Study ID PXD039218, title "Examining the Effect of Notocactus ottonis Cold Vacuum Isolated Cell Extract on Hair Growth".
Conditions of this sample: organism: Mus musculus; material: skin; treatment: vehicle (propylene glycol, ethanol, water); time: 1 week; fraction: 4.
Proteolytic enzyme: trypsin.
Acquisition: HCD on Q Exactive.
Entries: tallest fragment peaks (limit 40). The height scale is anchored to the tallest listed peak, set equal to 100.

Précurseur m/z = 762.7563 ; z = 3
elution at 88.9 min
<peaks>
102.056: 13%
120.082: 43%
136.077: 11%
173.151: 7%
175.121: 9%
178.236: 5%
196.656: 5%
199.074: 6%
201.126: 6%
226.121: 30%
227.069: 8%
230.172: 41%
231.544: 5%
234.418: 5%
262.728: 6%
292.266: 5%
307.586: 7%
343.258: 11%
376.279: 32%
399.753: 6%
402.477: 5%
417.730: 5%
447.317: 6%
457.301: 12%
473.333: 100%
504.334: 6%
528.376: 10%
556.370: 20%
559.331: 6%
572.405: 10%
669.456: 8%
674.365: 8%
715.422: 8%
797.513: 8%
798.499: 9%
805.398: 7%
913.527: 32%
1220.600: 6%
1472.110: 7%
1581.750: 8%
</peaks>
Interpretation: (tmt)-INVLEDFEGENPQVPK(tmt)
Reliability: 0.99
Modified residues: a TMT 6/10/11-plex tag on the N-terminus and a TMT 6/10/11-plex tag on K16; Elemental formula: C97[13C]8H166N22[15N]2O32; Monoisotopic mass: 2285.2309 Da; Matched intensity: 70%; Bond coverage: 10 of 15; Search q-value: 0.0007
Matched peaks:
* 102.056 = immonium E
* 120.082 = immonium F
* 226.121 = int PQ
* 230.172 = intact tag
* 343.258 = b1+
* 376.279 = y1+
* 457.301 = b2+
* 473.333 = y2+
* 528.376 = a3+
* 556.370 = b3+
* 572.405 = y3+
* 669.456 = b4+
* 797.513 = y5+
* 798.499 = b5+
* 913.527 = b6+